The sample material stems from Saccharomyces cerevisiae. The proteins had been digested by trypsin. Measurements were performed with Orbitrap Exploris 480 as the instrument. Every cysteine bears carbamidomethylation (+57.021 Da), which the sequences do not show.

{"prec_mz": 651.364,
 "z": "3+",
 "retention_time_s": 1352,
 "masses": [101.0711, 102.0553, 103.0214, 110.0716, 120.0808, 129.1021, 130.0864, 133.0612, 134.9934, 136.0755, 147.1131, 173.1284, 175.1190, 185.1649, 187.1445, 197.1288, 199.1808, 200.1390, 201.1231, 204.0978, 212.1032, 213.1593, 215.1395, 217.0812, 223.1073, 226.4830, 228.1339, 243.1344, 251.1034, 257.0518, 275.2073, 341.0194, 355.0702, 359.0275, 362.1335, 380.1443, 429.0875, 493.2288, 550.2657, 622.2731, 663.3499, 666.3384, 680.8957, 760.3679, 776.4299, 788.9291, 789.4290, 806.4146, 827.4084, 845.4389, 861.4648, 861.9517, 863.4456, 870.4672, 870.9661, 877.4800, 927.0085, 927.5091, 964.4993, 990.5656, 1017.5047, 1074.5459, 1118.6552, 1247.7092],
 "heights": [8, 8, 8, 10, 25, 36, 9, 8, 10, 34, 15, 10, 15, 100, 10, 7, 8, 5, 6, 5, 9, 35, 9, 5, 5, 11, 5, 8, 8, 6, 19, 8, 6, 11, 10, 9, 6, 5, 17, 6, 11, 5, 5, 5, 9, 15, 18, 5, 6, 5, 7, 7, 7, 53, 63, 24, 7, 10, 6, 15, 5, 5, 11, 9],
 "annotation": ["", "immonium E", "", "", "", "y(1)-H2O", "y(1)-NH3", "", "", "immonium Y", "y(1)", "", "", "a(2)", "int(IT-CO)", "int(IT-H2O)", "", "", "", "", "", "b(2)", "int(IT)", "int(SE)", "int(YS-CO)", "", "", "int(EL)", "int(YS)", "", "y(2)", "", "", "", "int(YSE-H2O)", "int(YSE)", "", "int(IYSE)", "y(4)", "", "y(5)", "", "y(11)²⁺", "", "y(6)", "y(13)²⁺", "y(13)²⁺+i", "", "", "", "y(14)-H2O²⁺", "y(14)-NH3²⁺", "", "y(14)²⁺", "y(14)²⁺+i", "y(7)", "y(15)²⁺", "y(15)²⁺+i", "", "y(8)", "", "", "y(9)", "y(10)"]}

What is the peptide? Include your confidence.
VIYSELEKITLICDKK
Certainty: 99%
Next best: none

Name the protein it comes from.
Protein DIA2 (DIA2, Q08496), residues 420 to 435.

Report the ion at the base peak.
You are looking at a(2) at m/z 185.1649, which corresponds to the first 2 residues (VI), charge 1+, minus CO.

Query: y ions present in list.
y1, y2, y4, y5, y6, y7, y8, y9, y10, y11, y13, y14 and y15.

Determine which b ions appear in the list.
b2.